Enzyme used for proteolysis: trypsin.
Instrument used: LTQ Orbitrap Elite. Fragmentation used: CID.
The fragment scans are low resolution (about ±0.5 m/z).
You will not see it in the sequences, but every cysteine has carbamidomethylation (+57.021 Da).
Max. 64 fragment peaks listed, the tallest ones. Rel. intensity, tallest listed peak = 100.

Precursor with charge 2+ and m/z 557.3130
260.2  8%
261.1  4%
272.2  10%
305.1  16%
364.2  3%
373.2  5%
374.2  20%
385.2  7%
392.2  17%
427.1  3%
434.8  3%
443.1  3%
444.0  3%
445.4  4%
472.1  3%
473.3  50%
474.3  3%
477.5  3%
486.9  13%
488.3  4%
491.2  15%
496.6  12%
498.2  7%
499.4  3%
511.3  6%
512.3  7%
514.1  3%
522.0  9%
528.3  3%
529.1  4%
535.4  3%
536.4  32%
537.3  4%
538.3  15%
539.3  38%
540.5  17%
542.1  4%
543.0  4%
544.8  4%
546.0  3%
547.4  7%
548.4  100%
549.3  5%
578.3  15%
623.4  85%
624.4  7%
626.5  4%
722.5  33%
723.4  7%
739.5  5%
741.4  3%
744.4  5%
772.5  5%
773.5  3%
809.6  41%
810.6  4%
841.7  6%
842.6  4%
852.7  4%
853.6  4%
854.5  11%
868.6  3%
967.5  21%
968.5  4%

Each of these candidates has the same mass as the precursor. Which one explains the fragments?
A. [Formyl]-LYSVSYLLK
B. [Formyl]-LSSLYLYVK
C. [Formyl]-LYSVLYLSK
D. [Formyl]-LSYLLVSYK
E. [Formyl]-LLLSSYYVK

[Formyl]-LYSVSYLLK, listed as A. Matched b and y ions: 14 for A, 5 for B, 8 for C, 7 for D and 5 for E.

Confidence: 0.90
Peak assignments: {"parent-H2O++": 548.4, "y5": 623.4, "b4-H2O": 473.3, "y7": 809.6, "y6": 722.5, "y4": 536.4, "b8": 967.5, "b3-H2O": 374.2, "b3": 392.2, "b2": 305.1, "b5": 578.3, "b4": 491.2, "y8++": 486.9, "b7": 854.5, "y2": 260.2, "y5 13C": 624.4, "y3": 373.2, "y4 13C": 537.3, "y7 13C": 810.6, "b8 13C": 968.5, "b4-H2O 13C": 474.3, "a3": 364.2, "b6": 741.4}